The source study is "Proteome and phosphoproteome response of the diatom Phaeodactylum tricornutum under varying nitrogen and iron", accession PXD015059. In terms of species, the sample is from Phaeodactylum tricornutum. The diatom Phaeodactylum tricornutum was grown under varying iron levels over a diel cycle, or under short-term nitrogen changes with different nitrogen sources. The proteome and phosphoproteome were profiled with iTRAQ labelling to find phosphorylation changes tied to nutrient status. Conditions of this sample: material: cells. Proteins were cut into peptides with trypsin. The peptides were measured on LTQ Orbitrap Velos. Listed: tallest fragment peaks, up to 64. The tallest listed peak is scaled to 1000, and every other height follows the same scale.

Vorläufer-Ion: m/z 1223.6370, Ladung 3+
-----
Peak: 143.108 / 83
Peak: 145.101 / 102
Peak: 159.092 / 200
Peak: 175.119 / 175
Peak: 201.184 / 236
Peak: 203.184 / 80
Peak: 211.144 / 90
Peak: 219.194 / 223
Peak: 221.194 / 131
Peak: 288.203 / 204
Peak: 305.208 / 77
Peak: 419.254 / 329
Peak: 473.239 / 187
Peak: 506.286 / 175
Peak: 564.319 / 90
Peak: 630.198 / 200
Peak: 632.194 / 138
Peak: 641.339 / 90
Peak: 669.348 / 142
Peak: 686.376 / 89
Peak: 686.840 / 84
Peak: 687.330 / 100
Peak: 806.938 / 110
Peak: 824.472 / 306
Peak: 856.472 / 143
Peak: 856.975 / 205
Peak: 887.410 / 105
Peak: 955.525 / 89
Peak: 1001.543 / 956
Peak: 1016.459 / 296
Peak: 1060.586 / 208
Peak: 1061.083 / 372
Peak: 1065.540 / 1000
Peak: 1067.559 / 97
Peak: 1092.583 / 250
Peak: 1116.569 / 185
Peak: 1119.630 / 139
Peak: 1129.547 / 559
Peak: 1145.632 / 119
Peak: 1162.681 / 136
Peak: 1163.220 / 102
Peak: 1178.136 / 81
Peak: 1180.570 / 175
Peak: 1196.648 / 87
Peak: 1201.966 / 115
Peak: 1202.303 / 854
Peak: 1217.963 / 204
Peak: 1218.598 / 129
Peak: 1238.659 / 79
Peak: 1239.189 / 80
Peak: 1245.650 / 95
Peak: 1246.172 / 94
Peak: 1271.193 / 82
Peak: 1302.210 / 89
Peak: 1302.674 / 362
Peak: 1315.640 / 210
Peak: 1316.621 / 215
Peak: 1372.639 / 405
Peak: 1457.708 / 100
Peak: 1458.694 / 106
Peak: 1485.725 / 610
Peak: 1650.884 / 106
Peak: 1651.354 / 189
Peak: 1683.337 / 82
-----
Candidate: (+304.21)-NSYW(+31.99)ELWGLPLFDVK(+304.21)DPASVM(+15.99)FELR
Assignment confidence: 85%
Mods: an iTRAQ 8-plex tag on the N-terminus, dioxidation on W4, an iTRAQ 8-plex tag on K15 and oxidation on M21; Calculated mass: 3667.8846 Da; Precursor mass error: +1.2 ppm; Explained intensity: 69%; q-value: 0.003; Protein match: Multifunctional fusion protein (rbcS, A0T0E2); Position in protein: 45-69; Species: Phaeodactylum tricornutum; Precursor neutral mass: 3667.889 Da; Residues whose order the peaks leave open: P10-D13, P17-M21, F22-E23
Matched peaks: Imm-W = 159.09, y1 = 175.12, internal-LP = 211.14, y2 = 288.20, b1 = 419.25, internal-PLFD = 473.24, b2 = 506.29, y4 = 564.32, b3 = 669.35, y11++ = 806.94, y12-CH4SO++ = 824.47, y12++ = 856.47, y12++ isotope = 856.98, b4 = 887.41, y9-CH4SO = 1001.54, b5 = 1016.46, y16-CH4SO++ = 1060.59, y16-CH4SO++ isotope = 1061.08, y9 = 1065.54, y16++ = 1092.58, y10-CH4SO = 1116.57, b6 = 1129.55, y10 = 1180.57, precursor-CH4SO+++ = 1202.30, precursor-NH3+++ = 1217.96, b16++ = 1302.67, b7 = 1315.64, b8 = 1372.64, b9 = 1485.73